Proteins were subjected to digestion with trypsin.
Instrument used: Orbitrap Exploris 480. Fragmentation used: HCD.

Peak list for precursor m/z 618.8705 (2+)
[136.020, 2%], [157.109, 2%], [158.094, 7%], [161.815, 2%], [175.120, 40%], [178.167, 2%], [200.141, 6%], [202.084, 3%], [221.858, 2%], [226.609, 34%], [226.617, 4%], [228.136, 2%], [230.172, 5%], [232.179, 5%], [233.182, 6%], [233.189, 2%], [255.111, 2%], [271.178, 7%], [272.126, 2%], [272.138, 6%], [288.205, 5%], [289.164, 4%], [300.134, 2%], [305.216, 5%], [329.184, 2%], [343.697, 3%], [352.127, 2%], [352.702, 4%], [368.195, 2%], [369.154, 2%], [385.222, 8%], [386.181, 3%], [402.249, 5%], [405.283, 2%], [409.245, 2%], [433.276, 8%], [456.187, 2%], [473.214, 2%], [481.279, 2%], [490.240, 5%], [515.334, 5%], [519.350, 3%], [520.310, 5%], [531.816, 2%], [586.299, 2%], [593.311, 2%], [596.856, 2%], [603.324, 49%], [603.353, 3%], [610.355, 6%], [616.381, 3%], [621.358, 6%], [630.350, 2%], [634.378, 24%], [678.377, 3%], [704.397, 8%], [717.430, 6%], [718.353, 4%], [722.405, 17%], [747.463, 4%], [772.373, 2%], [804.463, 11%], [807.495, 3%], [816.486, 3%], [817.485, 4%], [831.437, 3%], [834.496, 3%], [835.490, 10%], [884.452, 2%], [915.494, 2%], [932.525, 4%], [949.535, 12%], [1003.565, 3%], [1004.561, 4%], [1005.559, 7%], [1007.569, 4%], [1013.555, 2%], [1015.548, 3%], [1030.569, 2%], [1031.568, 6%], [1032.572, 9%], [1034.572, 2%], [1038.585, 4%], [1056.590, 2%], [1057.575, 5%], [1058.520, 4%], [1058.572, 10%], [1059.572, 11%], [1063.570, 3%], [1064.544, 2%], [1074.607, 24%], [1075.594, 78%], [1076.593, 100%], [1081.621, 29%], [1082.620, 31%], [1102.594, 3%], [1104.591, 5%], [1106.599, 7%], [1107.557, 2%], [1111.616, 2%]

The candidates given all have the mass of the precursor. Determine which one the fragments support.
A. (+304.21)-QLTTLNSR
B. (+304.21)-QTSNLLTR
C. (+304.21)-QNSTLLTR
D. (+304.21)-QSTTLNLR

Selected: D, (+304.21)-QSTTLNLR.

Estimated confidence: 0.99
Assignments:
m/z 157.109: y1-H2O
m/z 158.094: y1-NH3
m/z 175.120: y1
m/z 271.178: y2-NH3
m/z 288.205: y2
m/z 305.216: whole tag
m/z 329.184: internal TLN
m/z 385.222: y3-NH3
m/z 402.249: y3
m/z 405.283: a1
m/z 433.276: b1
m/z 515.334: y4
m/z 520.310: b2
m/z 610.355: p-NH3²⁺
m/z 616.381: y5
m/z 621.358: b3
m/z 704.397: b4-H2O
m/z 717.430: y6
m/z 722.405: b4
m/z 804.463: y7
m/z 807.495: a5
m/z 817.485: b5-H2O
m/z 835.490: b5
m/z 949.535: b6
Probably co-isolated: (+304.21)-TLDISNNR [z=2] - y2 289.164, y4 490.240, b2 519.350, y5 603.324, b3 634.378, y6 718.353, b4 747.463, y7 831.437, b5 834.496